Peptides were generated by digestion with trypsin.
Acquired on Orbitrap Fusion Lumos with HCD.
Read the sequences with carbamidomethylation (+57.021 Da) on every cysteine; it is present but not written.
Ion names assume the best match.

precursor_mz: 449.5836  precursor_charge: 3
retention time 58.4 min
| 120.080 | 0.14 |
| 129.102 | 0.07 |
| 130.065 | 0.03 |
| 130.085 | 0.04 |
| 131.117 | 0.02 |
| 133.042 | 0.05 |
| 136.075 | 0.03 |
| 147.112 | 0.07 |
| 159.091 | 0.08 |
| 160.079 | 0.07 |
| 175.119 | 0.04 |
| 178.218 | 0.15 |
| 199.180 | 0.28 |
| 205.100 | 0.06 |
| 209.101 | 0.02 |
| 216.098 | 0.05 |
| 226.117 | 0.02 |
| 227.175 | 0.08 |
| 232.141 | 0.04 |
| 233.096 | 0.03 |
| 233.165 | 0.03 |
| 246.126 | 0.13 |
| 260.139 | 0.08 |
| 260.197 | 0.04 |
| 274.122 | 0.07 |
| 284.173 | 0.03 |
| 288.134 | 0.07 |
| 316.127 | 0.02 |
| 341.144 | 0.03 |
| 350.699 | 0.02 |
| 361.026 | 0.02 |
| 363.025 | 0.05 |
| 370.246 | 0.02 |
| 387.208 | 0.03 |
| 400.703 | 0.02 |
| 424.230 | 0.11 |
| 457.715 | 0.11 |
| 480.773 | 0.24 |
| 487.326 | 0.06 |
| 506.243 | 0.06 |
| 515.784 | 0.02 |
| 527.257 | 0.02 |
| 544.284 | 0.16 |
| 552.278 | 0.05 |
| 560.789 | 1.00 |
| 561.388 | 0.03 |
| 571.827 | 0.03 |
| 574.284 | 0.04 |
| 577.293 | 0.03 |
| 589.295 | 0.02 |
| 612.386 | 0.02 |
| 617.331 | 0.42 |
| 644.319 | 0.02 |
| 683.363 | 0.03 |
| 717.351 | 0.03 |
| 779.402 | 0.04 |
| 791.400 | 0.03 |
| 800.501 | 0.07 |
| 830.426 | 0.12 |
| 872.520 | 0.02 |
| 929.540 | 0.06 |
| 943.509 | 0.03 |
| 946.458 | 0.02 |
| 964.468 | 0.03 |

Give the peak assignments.
- y9(2+), 560.789
- y10(2+), 617.331
- a2, 199.180
- y8(2+), 480.773
- y5, 544.284
- F immonium, 120.080
- internal LC-CO, 246.126
- y7-NH3, 830.426
- y7(2+), 424.230
- b2, 227.175
- internal LC, 274.122
- C(cam) immonium, 133.042
- internal QS, 216.098
- y9-NH3(2+), 552.278
- y1, 175.119
- y2, 232.141
- internal CLFR, 577.293
- y8-NH3, 943.509
- y6-NH3, 683.363
- b3, 387.208
- y6(2+), 350.699
- y5-NH3, 527.257
- internal PQ, 226.117

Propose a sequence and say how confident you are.
#1 ILCLFRPQSGR [99%]